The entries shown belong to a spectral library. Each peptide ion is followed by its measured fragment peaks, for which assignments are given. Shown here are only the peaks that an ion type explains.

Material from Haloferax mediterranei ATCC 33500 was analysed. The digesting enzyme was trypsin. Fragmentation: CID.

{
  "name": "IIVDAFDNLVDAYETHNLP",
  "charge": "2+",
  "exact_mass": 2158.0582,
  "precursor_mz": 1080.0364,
  "ions": [[86.096, 100, "imm. L/I"], [136.073, 14, "imm. Y"], [199.180, 34, "a2"], [227.175, 67, "b2"], [286.137, 53, "int. VDA"], [326.241, 16, "b3"], [512.302, 15, "b5"], [659.366, 35, "b6"], [774.410, 14, "b7"], [944.458, 20, "y8"], [1001.522, 18, "b9"], [1022.493, 60, "b18++"], [1059.478, 27, "y9"], [1071.526, 14, "parent-NH3++"], [1158.541, 21, "y10"]]
}
How sure: 99%

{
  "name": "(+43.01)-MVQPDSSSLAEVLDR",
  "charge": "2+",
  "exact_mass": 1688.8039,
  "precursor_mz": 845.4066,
  "ions": [[72.082, 15, "imm. V"], [84.043, 12, "imm. E-H2O"], [147.059, 22, "a1"], [175.054, 64, "b1"], [175.117, 15, "y1"], [228.132, 26, "int. VQ"], [274.120, 100, "b2"], [385.151, 8, "b3-NH3"], [402.181, 38, "b3"], [403.230, 16, "y3"], [502.294, 10, "y4"], [644.815, 42, "y12++"], [699.850, 12, "y13-H2O++"], [700.325, 9, "y13-NH3++"], [702.374, 6, "y6"], [708.847, 27, "y13++"], [989.519, 10, "y9"], [1076.547, 12, "y10"], [1191.598, 6, "y11"], [1288.630, 71, "y12"], [1399.682, 9, "y13-NH3"]]
}
How sure: 85%